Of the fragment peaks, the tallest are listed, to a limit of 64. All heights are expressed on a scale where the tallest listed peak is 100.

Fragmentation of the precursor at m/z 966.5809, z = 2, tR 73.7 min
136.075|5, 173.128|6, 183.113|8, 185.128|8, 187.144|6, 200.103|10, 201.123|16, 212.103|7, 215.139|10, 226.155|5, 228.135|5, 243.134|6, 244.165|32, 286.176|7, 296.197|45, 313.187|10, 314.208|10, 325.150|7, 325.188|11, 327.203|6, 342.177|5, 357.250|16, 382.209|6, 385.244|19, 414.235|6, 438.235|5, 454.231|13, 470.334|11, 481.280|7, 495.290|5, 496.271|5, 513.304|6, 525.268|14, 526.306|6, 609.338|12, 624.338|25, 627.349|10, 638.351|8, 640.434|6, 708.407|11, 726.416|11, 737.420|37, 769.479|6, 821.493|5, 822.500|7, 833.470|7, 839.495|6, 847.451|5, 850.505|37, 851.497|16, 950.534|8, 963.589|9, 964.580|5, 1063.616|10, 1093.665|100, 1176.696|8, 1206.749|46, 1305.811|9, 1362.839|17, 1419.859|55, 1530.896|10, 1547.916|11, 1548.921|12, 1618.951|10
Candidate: VTIAQGGVLPNIQ[Deamidated]AVLLPK (probable); VTIAQGGVLPN[Deamidated]IQAVLLPK (unlikely)
These differ only in where the modification sits.
Modified residues: deamidation on Q13; Molecular formula: C89H154N22O25; Calculated monoisotopic mass: 1931.1455 Da; Mass error: +0.9 ppm; Measured neutral mass: 1931.147 Da
Explained peaks under the best match:
- y10, 1093.665
- y14, 1419.859
- y11, 1206.749
- b3-H2O, 296.197
- y2, 244.165
- PNIQ[Deamidated]AV internal, 624.338
- b4, 385.244
- y13, 1362.839
- b2, 201.123
- y3, 357.250
- PNIQ[Deamidated]A internal, 525.268
- PNIQ[Deamidated] internal, 454.231
- y15 13C, 1548.921
- b7-H2O, 609.338
- b8-H2O, 708.407
- y4, 470.334
- b8, 726.416
- y15, 1547.916
- LPN internal, 325.188
- y15-NH3, 1530.896
- IAQ internal, 313.187
- TI internal, 215.139
- AQ internal, 200.103
- b7, 627.349
- y16, 1618.951
- b3, 314.208
- y12, 1305.811
- IA internal, 185.128
- b2-H2O, 183.113
- TIA internal, 286.176
- PN internal, 212.103
- a2, 173.128
- b9, 839.495
- y7, 769.479
- TI-CO internal, 187.144
- b5, 513.304
- GGVL internal, 327.203
- IQ[Deamidated] internal, 243.134
- TIAQ internal, 414.235
- y6, 640.434
- y2-H2O, 226.155
- b5-NH3, 496.271
- NI internal, 228.135
- QGGV internal, 342.177
- b5-H2O, 495.290
- b9-H2O, 821.493

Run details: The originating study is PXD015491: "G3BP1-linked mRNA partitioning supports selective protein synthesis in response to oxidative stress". Sample: Homo sapiens. Sample conditions: strain: PC-3; material: cells; extract: streptavidin pull-down of APEX-biotinylated proteins; silac mix: light empty-vector APEX control and heavy APEX-G3BP1. The peptides result from digestion with trypsin. Instrument and fragmentation method: Orbitrap Fusion Lumos, HCD.